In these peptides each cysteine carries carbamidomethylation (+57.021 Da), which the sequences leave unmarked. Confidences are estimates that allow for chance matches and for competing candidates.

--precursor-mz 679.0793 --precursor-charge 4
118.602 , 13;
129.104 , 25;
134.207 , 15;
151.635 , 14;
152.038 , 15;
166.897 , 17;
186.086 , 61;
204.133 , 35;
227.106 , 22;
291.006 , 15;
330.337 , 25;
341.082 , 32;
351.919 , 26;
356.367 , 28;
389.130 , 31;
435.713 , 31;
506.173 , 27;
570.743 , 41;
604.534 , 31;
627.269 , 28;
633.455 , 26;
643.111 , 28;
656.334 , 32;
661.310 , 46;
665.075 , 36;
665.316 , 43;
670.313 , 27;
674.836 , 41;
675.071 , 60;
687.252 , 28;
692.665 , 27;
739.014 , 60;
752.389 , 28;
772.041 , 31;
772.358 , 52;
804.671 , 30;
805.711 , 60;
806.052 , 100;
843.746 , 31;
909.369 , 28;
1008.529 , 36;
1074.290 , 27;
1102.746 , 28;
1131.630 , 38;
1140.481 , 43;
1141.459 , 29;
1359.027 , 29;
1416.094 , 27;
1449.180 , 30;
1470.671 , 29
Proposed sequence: ANLTVHQRTHTGEKPYICNECGK, fairly high
PTMs: only the fixed ones | Molecular formula: C113H181N37O37S2 | Calculated monoisotopic mass: 2712.2861 Da | Error: +0.8 ppm | Backbone bonds with an ion: 6 of 22 | Neutral mass: 2712.288 Da
Peak identities: 129.104 = y1-H2O, 186.086 = b2, 204.133 = y2, 570.743 = y9++, 604.534 = y20++++, 739.014 = y18+++, 772.041 = y19+++, 805.711 = y20+++, 806.052 = y20+++ M+1, 1140.481 = y9

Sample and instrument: Sample details: run type: standard. Fragmented by HCD. Source: synthetic peptides.